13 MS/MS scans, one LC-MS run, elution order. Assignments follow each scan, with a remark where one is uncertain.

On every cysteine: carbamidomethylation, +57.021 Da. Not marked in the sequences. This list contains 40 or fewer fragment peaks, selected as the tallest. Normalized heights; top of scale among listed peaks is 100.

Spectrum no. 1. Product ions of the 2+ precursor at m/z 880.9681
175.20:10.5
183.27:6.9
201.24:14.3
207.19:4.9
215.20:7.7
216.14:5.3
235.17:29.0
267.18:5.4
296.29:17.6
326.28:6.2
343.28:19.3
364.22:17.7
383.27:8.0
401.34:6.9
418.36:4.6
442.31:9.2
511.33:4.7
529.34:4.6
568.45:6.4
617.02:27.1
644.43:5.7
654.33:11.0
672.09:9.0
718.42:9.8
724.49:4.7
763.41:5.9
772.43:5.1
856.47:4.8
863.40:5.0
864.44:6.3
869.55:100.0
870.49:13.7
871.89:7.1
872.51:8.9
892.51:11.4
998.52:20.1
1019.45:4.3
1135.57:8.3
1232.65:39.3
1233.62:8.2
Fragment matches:
m/z 175.20: y1
m/z 343.28: y3
m/z 442.31: y4
m/z 644.43: y6
m/z 869.55: y9
m/z 998.52: y10
m/z 1135.57: y11
m/z 568.45: y11 2+
m/z 1232.65: y12
m/z 617.02: y12 2+
m/z 724.49: y14 2+
m/z 201.24: b2
m/z 401.34: b4
m/z 529.34: b5
m/z 763.41: b7
m/z 892.51: b8
m/z 326.28: y3-NH3
m/z 672.09: y13-H2O 2+
m/z 183.27: b2-H2O
m/z 296.29: b3-H2O
m/z 383.27: b4-H2O
m/z 511.33: b5-H2O
m/z 864.44: a8
m/z 870.49: y9 isotope
m/z 1233.62: y12 isotope
Putative peptide: VTLSQPHEPGATTVPAR (very strong)
Observed mass: 1759.922 Da

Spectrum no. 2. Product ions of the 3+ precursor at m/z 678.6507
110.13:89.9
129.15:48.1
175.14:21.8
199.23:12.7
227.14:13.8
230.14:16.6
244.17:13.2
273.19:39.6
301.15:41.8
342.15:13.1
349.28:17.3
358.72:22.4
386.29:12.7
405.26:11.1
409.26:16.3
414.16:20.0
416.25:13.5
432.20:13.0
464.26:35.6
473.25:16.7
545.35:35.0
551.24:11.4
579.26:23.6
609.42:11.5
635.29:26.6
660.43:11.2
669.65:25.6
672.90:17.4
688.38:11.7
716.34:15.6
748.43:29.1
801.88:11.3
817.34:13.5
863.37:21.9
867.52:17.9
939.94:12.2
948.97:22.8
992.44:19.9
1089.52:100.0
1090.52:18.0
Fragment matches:
m/z 175.14: y1
m/z 405.26: y3
m/z 635.29: y5
m/z 748.43: y6
m/z 863.37: y7
m/z 992.44: y8
m/z 1089.52: y9
m/z 545.35: y9 2+
m/z 609.42: y10 2+
m/z 801.88: y13 2+
m/z 867.52: y14 2+
m/z 948.97: y15 2+
m/z 301.15: b2
m/z 432.20: b3
m/z 579.26: b4
m/z 716.34: b5
m/z 358.72: b5 2+
m/z 817.34: b6
m/z 409.26: b6 2+
m/z 473.25: b7 2+
m/z 939.94: y15-H2O 2+
m/z 414.16: b3-H2O
m/z 273.19: a2
m/z 551.24: a4
m/z 672.90: precursor-H2O 3+
m/z 110.13: imm. H
m/z 1090.52: y9 isotope
Putative peptide: HYMFHTKPEDLTETER (very strong)
Observed mass: 2032.930 Da

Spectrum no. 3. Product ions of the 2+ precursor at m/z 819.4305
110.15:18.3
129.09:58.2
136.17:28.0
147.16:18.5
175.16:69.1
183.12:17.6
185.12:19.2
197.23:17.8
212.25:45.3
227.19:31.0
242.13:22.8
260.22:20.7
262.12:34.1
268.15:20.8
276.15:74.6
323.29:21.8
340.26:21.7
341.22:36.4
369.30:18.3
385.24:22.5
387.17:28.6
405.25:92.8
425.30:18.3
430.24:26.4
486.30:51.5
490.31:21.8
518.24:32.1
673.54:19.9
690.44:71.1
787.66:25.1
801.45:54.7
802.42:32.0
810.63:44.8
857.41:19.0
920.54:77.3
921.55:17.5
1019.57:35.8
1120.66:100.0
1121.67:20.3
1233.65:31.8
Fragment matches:
m/z 175.16: y1
m/z 690.44: y6
m/z 920.54: y8
m/z 1019.57: y9
m/z 1120.66: y10
m/z 1233.65: y11
m/z 405.25: b3
m/z 518.24: b4
m/z 387.17: b3-H2O
m/z 801.45: b7-H2O
m/z 490.31: a4
m/z 276.15: y2 or b2
m/z 810.63: precursor-H2O 2+
m/z 802.42: b7-H2O isotope
m/z 921.55: y8 isotope
m/z 1121.67: y10 isotope
Putative peptide: M[+15.9949]KEITVTEPAFVTR (very strong)
Observed mass: 1636.846 Da

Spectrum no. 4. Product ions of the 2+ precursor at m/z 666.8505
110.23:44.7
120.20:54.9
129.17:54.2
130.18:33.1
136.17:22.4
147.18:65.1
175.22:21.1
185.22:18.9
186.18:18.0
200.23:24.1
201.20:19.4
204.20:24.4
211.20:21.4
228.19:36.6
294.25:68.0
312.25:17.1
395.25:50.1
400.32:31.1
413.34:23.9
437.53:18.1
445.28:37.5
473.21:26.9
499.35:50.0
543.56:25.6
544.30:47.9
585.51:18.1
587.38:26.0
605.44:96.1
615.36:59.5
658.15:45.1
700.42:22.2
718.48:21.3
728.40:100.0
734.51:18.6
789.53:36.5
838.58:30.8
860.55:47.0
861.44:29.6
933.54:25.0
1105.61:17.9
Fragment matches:
m/z 147.18: y1
m/z 294.25: y2
m/z 395.25: y3
m/z 605.44: y5
m/z 718.48: y6
m/z 789.53: y7
m/z 860.55: y8
m/z 499.35: y9 2+
m/z 585.51: y11 2+
m/z 473.21: b4
m/z 544.30: b5
m/z 615.36: b6
m/z 728.40: b7
m/z 413.34: b8 2+
m/z 129.17: y1-H2O
m/z 587.38: y5-H2O
m/z 445.28: a4
m/z 700.42: a7 or y6-H2O
m/z 658.15: precursor-H2O 2+
m/z 110.23: imm. H
m/z 120.20: imm. F
m/z 861.44: y8 isotope
Putative peptide: YGDHAAIPLTFK (very strong)
Observed mass: 1331.686 Da

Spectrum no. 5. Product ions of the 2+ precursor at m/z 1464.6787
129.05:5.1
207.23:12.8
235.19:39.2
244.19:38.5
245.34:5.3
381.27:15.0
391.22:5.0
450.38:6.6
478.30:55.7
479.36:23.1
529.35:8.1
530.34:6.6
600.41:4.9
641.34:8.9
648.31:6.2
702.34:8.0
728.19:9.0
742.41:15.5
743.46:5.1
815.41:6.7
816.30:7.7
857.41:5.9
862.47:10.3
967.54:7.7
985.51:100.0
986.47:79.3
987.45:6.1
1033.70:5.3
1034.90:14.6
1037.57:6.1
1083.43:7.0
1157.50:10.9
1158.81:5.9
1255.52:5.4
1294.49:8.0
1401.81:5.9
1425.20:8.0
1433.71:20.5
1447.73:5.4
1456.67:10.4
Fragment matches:
m/z 244.19: y2
m/z 381.27: y3
m/z 478.30: y4
m/z 641.34: y5
m/z 728.19: y6
m/z 815.41: y7
m/z 985.51: y9
m/z 600.41: b5
m/z 862.47: b7
m/z 129.05: y1-H2O
m/z 967.54: y9-H2O
m/z 1456.67: precursor-NH3 2+
m/z 479.36: y4 isotope
m/z 986.47: y9 isotope
Putative peptide: LTQEQM[+15.9949]DNFRQEVHGNGLSSYPHPK (strong)
Observed mass: 2927.343 Da

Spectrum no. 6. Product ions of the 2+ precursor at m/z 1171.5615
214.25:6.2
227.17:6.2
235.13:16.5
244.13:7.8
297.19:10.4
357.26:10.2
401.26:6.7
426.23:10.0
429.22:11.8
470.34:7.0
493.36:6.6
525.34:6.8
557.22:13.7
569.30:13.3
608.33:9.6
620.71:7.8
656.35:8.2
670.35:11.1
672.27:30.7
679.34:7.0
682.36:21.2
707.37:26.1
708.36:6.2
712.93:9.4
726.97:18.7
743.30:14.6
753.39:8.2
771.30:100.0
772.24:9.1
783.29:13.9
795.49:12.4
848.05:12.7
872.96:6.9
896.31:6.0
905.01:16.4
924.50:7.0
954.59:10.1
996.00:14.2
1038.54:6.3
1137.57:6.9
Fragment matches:
m/z 235.13: y2
m/z 429.22: b4
m/z 557.22: b5
m/z 672.27: b6
m/z 771.30: b7
m/z 620.71: b11 2+
m/z 670.35: b12 2+
m/z 726.97: b13 2+
m/z 848.05: b15 2+
m/z 905.01: b16 2+
m/z 954.59: b17 2+
m/z 753.39: b7-H2O
m/z 401.26: a4
m/z 743.30: a7
m/z 772.24: b7 isotope
Putative peptide: SGM[+15.9949]HQDVPKEDVIIENVTVSE (very strong)
Observed mass: 2341.108 Da

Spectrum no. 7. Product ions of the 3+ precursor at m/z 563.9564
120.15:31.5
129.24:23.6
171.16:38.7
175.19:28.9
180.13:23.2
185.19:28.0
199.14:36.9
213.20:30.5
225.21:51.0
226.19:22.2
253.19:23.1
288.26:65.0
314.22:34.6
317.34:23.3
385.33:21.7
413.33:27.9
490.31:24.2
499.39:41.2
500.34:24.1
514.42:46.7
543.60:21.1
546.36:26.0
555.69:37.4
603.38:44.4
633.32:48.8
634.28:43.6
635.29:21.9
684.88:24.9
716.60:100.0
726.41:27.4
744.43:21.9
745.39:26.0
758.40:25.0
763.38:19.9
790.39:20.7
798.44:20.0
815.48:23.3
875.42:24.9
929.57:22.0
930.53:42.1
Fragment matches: no ion series assigned
Putative peptide: no peptide assigned
Observed mass: 1688.847 Da

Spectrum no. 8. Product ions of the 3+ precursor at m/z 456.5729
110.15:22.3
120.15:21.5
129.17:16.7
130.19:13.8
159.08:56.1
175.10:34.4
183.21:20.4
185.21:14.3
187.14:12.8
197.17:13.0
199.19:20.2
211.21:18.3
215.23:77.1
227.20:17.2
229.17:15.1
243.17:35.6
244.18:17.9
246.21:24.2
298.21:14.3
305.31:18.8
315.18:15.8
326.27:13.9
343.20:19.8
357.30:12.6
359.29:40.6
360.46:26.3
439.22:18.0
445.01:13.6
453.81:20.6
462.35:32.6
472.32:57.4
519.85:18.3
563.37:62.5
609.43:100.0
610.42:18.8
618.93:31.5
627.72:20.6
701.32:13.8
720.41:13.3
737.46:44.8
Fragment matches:
m/z 175.10: y1
m/z 246.21: y2
m/z 359.29: y3
m/z 472.32: y4
m/z 609.43: y5
m/z 305.31: y5 2+
m/z 737.46: y6
m/z 462.35: y7 2+
m/z 519.85: y8 2+
m/z 563.37: y9 2+
m/z 627.72: y10 2+
m/z 243.17: b2
m/z 229.17: y2-NH3
m/z 720.41: y6-NH3
m/z 215.23: a2
m/z 110.15: imm. H
m/z 159.08: imm. W
m/z 610.42: y5 isotope
Putative peptide: LESDWQHLLAR (very strong)
Observed mass: 1366.697 Da

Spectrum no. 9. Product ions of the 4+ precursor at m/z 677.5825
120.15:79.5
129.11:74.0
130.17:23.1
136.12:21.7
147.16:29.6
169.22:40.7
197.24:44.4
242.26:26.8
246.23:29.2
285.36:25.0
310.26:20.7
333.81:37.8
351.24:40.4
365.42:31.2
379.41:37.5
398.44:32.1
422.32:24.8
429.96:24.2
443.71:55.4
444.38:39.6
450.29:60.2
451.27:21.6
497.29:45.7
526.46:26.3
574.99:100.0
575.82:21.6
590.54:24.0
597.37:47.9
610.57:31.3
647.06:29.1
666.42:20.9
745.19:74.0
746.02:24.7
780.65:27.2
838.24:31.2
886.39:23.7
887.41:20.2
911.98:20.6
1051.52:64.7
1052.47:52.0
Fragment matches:
m/z 147.16: y1
m/z 246.23: y2
m/z 666.42: y6
m/z 333.81: y6 2+
m/z 1051.52: y9
m/z 526.46: y9 2+
m/z 590.54: y10 2+
m/z 647.06: y11 2+
m/z 745.19: y13 2+
m/z 497.29: y13 3+
m/z 780.65: y14 2+
m/z 838.24: y15 2+
m/z 351.24: b3
m/z 450.29: b4
m/z 597.37: b5
m/z 379.41: b6 2+
m/z 886.39: b7
m/z 443.71: b7 2+
m/z 574.99: b9 2+
m/z 610.57: b10 2+
m/z 422.32: a4
m/z 129.11: a1 or y1-H2O
m/z 120.15: imm. F
m/z 451.27: b4 isotope
m/z 1052.47: y9 isotope
Putative peptide: RGHVFCEFDAPVIKPCQSFGEVK (very strong)
Observed mass: 2706.301 Da

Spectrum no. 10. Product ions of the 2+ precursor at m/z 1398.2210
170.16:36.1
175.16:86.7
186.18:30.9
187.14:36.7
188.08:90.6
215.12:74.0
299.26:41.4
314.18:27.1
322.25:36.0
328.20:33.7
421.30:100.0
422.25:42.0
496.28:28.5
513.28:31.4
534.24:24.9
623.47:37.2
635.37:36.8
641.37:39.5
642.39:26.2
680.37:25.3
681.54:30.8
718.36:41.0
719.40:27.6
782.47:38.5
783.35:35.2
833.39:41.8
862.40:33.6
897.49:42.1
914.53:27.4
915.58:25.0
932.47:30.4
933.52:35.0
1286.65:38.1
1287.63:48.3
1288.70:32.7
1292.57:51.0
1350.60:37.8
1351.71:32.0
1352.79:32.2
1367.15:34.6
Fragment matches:
m/z 175.16: y1
m/z 322.25: y2
m/z 421.30: y3
m/z 635.37: y5
m/z 782.47: y6
m/z 897.49: y7
m/z 1350.60: y11
m/z 215.12: b2
m/z 328.20: b3
m/z 513.28: b5
m/z 641.37: b6
m/z 932.47: b9
m/z 496.28: b5-NH3
m/z 623.47: b6-H2O
m/z 680.37: b7-H2O
m/z 914.53: b9-H2O
m/z 187.14: a2
m/z 1351.71: y11 isotope
Putative peptide: TLLGQQGYATLADIPEKVDM[+15.9949]VDVFR (very strong)
Observed mass: 2794.427 Da

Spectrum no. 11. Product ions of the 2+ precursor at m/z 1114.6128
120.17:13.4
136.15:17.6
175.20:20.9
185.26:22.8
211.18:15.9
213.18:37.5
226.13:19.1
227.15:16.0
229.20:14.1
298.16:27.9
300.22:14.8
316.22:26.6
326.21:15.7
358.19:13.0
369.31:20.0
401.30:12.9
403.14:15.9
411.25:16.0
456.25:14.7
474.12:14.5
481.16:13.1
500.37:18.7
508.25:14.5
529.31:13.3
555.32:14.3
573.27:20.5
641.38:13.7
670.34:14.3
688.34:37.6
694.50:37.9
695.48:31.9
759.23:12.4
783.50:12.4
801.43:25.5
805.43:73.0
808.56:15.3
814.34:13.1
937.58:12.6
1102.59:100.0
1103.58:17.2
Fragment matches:
m/z 508.25: y4
m/z 805.43: y7
m/z 1102.59: y10
m/z 213.18: b2
m/z 326.21: b3
m/z 641.38: b6
m/z 185.26: a2
m/z 298.16: a3
m/z 120.17: imm. F
m/z 1103.58: y10 isotope
Putative peptide: VLLPMSSAVDIPTVPAELFTK (strong)
Observed mass: 2227.211 Da

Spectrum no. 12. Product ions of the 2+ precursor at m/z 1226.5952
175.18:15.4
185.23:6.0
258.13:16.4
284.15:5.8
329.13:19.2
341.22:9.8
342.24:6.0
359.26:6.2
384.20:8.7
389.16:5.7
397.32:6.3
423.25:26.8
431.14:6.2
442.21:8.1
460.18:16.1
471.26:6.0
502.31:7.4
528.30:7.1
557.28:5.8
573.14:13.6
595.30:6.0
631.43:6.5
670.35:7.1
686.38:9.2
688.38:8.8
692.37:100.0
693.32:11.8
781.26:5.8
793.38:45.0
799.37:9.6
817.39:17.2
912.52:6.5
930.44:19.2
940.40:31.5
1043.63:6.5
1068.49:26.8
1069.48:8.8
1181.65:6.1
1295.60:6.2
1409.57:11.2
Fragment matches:
m/z 175.18: y1
m/z 423.25: y3
m/z 595.30: y5
m/z 692.37: y6
m/z 793.38: y7
m/z 940.40: y8
m/z 1068.49: y9
m/z 1181.65: y10
m/z 1295.60: y11
m/z 1409.57: y12
m/z 258.13: b3
m/z 329.13: b4
m/z 460.18: b5
m/z 573.14: b6
m/z 688.38: b7
m/z 817.39: b8
m/z 930.44: b9
m/z 1043.63: b10
m/z 442.21: b5-H2O
m/z 670.35: b7-H2O
m/z 799.37: b8-H2O
m/z 912.52: b9-H2O
m/z 693.32: y6 isotope
m/z 1069.48: y9 isotope
Putative peptide: ADAAMLDELINNIQFTPGDFTR (very strong)
Observed mass: 2451.176 Da

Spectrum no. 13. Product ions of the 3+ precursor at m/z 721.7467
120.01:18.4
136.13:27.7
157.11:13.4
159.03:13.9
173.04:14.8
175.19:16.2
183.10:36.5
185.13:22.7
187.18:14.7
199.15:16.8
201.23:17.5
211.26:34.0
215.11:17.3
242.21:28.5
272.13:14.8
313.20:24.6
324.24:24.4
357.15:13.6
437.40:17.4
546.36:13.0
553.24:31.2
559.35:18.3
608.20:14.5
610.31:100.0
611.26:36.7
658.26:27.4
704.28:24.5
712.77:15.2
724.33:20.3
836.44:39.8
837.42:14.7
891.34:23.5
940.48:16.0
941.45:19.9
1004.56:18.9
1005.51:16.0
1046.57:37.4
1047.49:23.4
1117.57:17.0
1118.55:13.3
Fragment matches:
m/z 175.19: y1
m/z 553.24: y5
m/z 610.31: y6
m/z 836.44: y8
m/z 1046.57: y10
m/z 891.34: b8
m/z 1004.56: b9
m/z 1117.57: b10
m/z 559.35: b10 2+
m/z 608.20: b11 2+
m/z 157.11: y1-H2O
m/z 215.11: y2-NH3
m/z 272.13: y3-NH3
m/z 185.13: a2
m/z 242.21: a3
m/z 136.13: imm. Y
m/z 611.26: y6 isotope
m/z 837.42: y8 isotope
m/z 1047.49: y10 isotope
m/z 1118.55: b10 isotope
Putative peptide: LVGPM[+15.9949]ITYLLPLLIGYTGGR (strong)
Observed mass: 2162.218 Da

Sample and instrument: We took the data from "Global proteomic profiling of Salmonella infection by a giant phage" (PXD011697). The material is from Salmonella phage SPN3US. Sample conditions: material: cells; medium: M9CA medium with glucose. Proteins were digested with trypsin. Acquired on Orbitrap Fusion Lumos. Expect fragment mass errors of up to 0.5 m/z.